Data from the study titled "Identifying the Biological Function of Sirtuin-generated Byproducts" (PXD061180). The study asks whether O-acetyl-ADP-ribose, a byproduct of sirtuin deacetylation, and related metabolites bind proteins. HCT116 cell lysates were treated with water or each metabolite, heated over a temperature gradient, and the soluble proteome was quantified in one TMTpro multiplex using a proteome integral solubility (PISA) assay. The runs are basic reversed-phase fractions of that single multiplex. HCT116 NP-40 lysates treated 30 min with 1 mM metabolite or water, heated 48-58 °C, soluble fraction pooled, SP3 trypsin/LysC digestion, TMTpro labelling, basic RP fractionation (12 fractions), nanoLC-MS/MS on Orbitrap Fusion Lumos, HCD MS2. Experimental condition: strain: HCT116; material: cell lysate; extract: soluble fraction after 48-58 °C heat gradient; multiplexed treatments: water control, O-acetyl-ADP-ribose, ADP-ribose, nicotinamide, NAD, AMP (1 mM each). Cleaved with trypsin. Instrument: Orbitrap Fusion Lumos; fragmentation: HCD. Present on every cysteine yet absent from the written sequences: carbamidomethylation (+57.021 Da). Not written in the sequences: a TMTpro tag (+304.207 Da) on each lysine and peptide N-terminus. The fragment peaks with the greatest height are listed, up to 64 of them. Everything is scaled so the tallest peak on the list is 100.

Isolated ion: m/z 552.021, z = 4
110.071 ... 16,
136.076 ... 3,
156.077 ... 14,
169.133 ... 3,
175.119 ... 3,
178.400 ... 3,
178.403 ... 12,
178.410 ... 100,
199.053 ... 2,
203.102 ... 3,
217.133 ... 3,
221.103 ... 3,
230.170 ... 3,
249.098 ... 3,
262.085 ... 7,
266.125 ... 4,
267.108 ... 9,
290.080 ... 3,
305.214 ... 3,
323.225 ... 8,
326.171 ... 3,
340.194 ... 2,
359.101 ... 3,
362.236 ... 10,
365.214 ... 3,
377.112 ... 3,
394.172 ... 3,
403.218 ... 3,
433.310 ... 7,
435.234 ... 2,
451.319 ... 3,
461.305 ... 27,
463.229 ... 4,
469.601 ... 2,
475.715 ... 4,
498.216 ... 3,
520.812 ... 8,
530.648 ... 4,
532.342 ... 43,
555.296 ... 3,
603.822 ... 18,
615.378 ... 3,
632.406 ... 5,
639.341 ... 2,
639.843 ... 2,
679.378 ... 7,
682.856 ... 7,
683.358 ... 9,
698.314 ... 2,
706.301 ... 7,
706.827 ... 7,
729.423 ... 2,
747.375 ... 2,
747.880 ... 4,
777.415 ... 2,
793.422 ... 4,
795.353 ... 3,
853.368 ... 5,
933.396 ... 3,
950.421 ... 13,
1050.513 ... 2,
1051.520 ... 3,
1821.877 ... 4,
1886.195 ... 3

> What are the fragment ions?
y1 +H = 156.077, y7 = 706.301, y8 +F = 853.368, y9 +P = 950.421, y9 2+ = 475.715, y13 2+ = 706.827, b1 +G = 362.236, b2 +V = 461.305, b3 +A = 532.342, b4 +M(ox) = 679.378, b5 +N = 793.422, y2-H2O = 266.125, y2-NH3 = 267.108, y9-NH3 = 933.396, y13-NH3 2+ = 698.314, b4-CH4SO = 615.378, b5-CH4SO = 729.423, a2 = 433.310, internal-PVE = 326.171, internal-PVEH = 463.229, imm H = 110.071, intact tag = 305.214

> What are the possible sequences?
GVAM(ox)NPVEHPFGGGNHQH
Est. probability: 0.99

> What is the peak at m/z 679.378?
The ion b4 accounts for m/z 679.378: the first 4 residues (GVAM), charge 1+.

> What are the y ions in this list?
y1, y7, y8, y9 and y13.

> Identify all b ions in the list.
b1, b2, b3, b4 and b5.

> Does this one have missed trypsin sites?
Missed cleavages: none.